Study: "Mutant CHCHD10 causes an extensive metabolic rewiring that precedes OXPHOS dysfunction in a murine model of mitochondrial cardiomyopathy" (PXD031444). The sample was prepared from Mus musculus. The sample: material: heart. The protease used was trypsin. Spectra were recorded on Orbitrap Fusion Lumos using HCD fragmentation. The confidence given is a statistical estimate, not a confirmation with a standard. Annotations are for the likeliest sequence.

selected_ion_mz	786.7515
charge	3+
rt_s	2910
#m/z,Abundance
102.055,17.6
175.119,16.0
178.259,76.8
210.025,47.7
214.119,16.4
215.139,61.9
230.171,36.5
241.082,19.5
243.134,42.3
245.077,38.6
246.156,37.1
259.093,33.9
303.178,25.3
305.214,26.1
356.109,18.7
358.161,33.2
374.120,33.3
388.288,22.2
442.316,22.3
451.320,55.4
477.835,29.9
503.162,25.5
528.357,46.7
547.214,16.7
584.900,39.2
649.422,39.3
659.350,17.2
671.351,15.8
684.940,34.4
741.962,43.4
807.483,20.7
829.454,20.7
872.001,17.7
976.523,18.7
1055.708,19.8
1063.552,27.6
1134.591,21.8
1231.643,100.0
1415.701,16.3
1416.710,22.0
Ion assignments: 451.320: y1 | 442.316: y2++ | 477.835: y3++ | 1055.708: y4 | 528.357: y4++ | 584.900: y5++ | 649.422: y6++ | 684.940: y7++ | 741.962: y8++ | 807.483: y9++ | 872.001: y10++ | 243.134: b2 | 358.161: b3 | 215.139: a2 | 356.109: int. EDE-H2O | 374.120: int. EDE | 503.162: int. EDEE | 102.055: immonium E | 305.214: intact tag
Peptide: LEDEEEMNAELTAK(tmtpro)K(tmtpro)
Reliability: very high, 99%
Other candidates: none
Mods: a TMTpro tag on K14 and a TMTpro tag on K15
Chemical formula: C88[13C]14H170N20[15N]4O36S
Precursor error: +1.9 ppm
Intensity explained: 49%
Order taken from the database: L1-E2